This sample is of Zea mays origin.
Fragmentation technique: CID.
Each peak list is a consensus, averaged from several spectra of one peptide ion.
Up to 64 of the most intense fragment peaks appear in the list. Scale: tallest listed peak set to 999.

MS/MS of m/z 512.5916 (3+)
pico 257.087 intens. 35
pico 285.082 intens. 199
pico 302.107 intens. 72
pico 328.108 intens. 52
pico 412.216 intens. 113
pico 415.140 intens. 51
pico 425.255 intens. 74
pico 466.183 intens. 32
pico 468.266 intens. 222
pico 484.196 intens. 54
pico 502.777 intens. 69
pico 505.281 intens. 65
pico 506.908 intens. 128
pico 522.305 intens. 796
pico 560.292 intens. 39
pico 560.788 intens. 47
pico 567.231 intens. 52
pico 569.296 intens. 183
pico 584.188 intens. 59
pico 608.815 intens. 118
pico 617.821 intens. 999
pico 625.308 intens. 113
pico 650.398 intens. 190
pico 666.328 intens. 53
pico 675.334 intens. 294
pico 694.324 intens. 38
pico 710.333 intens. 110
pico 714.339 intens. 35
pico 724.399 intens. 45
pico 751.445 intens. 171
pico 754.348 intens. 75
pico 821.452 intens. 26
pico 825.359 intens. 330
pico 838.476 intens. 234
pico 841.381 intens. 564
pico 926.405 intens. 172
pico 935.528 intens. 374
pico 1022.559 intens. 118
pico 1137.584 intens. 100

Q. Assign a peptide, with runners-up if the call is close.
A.
1. WDPDSPSTKPHLR	very high

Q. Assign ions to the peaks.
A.
b2 302.107
internal DPD 328.108
y11^3+ 412.216
internal DPDS 415.140
y3 425.255
y8^2+ 468.266
internal PDSPS 484.196
y9-H2O^2+ 502.777
y4-NH3 505.281
precursor-NH3^3+ 506.908
y4 522.305
y10-H2O^2+ 560.292
y10-NH3^2+ 560.788
y10^2+ 569.296
y11-H2O^2+ 608.815
y11^2+ 617.821
y5 650.398
y12-H2O^2+ 666.328
y12^2+ 675.334
y6 751.445
y7-NH3 821.452
y7 838.476
y8 935.528
y9 1022.559
y10 1137.584